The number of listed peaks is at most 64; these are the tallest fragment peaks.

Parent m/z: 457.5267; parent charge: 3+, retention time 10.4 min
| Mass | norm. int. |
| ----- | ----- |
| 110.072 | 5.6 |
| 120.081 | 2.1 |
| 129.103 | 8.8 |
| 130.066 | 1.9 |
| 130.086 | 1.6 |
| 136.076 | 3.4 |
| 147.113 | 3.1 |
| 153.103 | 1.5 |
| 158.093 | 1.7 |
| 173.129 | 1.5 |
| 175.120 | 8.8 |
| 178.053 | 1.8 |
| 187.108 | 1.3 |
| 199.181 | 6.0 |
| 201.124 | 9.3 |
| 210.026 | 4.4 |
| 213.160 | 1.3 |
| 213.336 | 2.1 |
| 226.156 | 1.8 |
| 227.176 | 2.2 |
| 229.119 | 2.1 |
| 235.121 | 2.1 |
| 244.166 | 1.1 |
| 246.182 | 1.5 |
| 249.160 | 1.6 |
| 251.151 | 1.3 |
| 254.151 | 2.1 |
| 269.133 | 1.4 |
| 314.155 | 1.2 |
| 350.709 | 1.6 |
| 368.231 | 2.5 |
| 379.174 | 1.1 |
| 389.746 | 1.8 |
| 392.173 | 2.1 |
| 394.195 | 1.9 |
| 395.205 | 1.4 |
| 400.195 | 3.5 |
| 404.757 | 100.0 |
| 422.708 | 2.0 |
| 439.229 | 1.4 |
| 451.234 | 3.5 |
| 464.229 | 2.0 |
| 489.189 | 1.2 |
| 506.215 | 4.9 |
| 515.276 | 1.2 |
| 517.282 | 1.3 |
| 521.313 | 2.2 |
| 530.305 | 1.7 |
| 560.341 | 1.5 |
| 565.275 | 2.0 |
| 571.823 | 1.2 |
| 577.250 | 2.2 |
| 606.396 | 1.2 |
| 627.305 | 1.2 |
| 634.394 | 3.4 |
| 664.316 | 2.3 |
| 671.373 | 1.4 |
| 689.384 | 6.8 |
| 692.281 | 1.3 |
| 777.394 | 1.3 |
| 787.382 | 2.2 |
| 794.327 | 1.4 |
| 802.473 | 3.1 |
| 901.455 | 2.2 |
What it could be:
1. HPGSWNDANC(cam)GR	high, 90%
Theoretical neutral mass: 1369.5582 Da; Error: +0.1 ppm; Matched intensity: 13%; From protein: C-type mannose receptor 2 isoform X1 (LOC100537272, A0AC58IBQ2); Precursor neutral mass: 1369.558 Da; Order taken from the database: H1-P2, G3-S4, W5-N6, C10-G11
Annotation: 110.07 [Imm-H]; 158.09 [y(1)-NH3]; 175.12 [y(1)]; 235.12 [b(2)]; 379.17 [b(4)]; 392.17 [y(3)]; 489.19 [y(4)-NH3]; 506.22 [y(4)]; 577.25 [y(5)]; 692.28 [y(6)]; 794.33 [b(7)]

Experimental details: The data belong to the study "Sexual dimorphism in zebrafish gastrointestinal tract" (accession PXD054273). The sample material stems from Danio rerio. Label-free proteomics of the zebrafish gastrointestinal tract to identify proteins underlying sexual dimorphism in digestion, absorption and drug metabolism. The sample: material: gastrointestinal tract. The digest was prepared with trypsin. Recorded with HCD fragmentation (instrument: Q Exactive HF).